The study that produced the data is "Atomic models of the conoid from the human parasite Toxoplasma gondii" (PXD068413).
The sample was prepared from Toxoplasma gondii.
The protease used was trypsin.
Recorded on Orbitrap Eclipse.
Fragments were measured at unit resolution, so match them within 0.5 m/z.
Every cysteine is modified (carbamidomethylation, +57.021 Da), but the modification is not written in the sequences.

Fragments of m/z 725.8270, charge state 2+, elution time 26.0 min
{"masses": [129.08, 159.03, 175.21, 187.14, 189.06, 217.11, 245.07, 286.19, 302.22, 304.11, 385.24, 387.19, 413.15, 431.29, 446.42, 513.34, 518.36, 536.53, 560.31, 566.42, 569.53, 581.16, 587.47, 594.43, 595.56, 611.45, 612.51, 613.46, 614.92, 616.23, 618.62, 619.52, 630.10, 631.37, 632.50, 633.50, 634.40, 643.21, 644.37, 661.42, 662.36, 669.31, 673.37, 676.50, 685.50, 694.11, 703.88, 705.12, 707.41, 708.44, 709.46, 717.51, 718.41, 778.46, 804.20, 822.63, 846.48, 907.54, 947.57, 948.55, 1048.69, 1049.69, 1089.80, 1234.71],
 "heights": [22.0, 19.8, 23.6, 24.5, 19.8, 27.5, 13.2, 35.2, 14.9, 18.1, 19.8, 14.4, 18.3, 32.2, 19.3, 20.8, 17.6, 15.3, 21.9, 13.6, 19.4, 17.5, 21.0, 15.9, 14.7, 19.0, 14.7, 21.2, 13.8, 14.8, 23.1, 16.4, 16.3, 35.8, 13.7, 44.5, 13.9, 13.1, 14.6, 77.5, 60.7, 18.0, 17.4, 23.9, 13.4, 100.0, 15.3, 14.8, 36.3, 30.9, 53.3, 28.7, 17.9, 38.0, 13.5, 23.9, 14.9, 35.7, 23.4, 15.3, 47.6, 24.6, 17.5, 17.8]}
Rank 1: DADELEFAEAANR [firm]
Elemental formula: C60H91N17O25
Theoretical neutral mass: 1449.6372 Da
Intensity explained: 18%
Backbone bonds with an ion: 8 of 12
Protein: Uncharacterized protein (TGRH88_042650, A0A7J6K060)
Residues: 250-262
Species: Toxoplasma gondii
Observed mass: 1449.639 Da
Peak identities:
y1: 175.21
b2: 187.14
b3: 302.22
b4-H2O: 413.15
y4: 431.29
y5: 560.31
y6: 631.37
y6 iso1: 632.50
b6: 673.37
y7: 778.46
y8: 907.54